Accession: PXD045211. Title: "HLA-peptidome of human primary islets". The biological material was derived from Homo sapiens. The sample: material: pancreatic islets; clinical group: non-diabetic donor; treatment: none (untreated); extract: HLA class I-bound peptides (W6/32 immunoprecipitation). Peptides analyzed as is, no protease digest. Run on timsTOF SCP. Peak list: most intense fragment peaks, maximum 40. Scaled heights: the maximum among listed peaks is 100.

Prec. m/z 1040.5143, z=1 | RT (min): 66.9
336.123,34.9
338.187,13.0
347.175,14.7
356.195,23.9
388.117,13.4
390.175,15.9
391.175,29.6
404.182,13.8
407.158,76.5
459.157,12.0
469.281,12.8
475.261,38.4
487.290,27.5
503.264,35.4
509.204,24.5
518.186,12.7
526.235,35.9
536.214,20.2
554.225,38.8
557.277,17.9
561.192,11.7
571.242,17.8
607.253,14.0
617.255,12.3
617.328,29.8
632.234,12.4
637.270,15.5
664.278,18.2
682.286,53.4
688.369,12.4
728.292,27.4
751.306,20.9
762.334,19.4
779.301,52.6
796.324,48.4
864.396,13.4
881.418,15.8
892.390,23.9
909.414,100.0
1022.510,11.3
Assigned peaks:
909.414,b8
407.158,b4
682.286,b6
779.301,b7-NH3
796.324,b7
554.225,b5
526.235,a5
503.264,FQNL internal
336.123,b3
617.328,y5-NH3
487.290,y4
356.195,QNL internal
892.390,b8-NH3
536.214,b5-H2O
664.278,b6-H2O
390.175,FQN internal
881.418,a8
347.175,AFQ internal
469.281,y4-H2O
688.369,y6-NH3
Candidate: DGYAFQNLI (99%)
Modifications: none; Elemental formula: C48H69N11O15; Calculated mass: 1039.4975 Da; Mass error: +9.2 ppm; Cleavages seen: 6 of 8; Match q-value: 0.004; Protein: Serine/threonine-protein kinase tousled-like 2 (TLK2, Q86UE8); Residues: 314-322; Species: Homo sapiens; Neutral mass: 1039.507 Da; Order not shown by the fragments: D1-Y3